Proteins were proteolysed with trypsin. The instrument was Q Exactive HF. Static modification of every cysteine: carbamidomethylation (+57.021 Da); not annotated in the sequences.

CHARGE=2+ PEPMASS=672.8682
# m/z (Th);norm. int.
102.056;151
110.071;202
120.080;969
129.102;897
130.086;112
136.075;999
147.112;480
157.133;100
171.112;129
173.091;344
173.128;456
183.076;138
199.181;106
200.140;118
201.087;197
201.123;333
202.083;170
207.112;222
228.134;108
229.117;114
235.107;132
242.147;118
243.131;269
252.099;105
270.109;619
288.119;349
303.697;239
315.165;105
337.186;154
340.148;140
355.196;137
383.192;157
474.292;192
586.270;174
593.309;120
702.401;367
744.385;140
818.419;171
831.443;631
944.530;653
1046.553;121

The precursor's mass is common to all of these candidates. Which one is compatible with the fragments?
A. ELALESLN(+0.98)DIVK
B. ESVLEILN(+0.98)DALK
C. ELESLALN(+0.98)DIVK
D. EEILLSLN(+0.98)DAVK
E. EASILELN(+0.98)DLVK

E. The b and y ion matches total 4 for A, 1 for B, 4 for C, 1 for D and 7 for E.

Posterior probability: 98%
Labelled peaks:
  147.112 y1
  474.292 y4
  702.401 y6
  831.443 y7
  944.530 y8
  201.087 b2
  288.119 b3
  129.102 y1-H2O
  130.086 y1-NH3
  183.076 b2-H2O
  270.109 b3-H2O
  383.192 b4-H2O
  102.056 a1
  173.091 a2